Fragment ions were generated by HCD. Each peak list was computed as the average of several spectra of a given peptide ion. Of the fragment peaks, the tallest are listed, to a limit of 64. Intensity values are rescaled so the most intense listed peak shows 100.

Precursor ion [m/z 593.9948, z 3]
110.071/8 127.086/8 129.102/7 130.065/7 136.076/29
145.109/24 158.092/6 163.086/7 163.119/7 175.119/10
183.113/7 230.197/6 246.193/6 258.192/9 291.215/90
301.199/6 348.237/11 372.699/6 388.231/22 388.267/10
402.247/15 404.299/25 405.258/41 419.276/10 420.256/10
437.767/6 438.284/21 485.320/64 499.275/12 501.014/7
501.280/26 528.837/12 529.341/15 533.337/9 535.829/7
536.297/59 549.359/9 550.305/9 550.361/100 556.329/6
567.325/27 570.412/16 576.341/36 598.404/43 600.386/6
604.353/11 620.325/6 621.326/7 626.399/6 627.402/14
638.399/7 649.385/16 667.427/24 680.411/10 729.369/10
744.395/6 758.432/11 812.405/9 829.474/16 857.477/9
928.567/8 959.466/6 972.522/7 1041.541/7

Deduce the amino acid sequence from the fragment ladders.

Converting the precursor at m/z 593.9948 (3+) to neutral mass gives 1778.963 Da.

y series | from C-terminus | start H2O + H+ (19.018):
y1 291.215: +272.197 = K(+144.10)
y2 405.258: +114.043 = N
y3 536.297: +131.039 = M
y4 649.385: +113.088 = L/I
Taking the last y ion from MH+ leaves 1130.58 = residues not identified by this step

Reading the b ions from the N-terminus, with a proton (1.007) as the start:
b1 258.192: +257.185 = L/I with the terminal +144.10
b3 485.320: +227.128 = a gap (could be A + R, or L/I + N, or Q + V, in either order)
b4 598.404: +113.084 = L/I
b? 758.432: +160.028 = a gap (could be C + G, in either order)
b? 829.474: +71.042 = A

Between the cleavages of b 829.474 and y 649.385, by the precursor mass: 302.12 = residues not identified by this step

Reading, N- to C-terminus: (+144.10)-L[227.128]L[160.028]A[302.12]LMNK(+144.10) (unresolved stretches are given as masses). L = Leu or Ile.

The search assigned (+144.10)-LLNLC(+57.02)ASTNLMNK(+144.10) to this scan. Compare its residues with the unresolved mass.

- LN: calculated 227.127, observed 227.128
- C(+57.02): calculated 160.031, observed 160.028
- STN: calculated 302.123, observed 302.12
The whole peptide comes to 1778.963 Da, against 1778.963 measured.

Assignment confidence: 99%
Fragment ions: whole tag at 145.109, a1 at 230.197, b1 at 258.192, y1 at 291.215, y2-NH3 at 388.231, y2 at 405.258, b3 at 485.320, y3 at 536.297, a4 at 570.412, b4 at 598.404, y4 at 649.385, b5 at 758.432, b6 at 829.474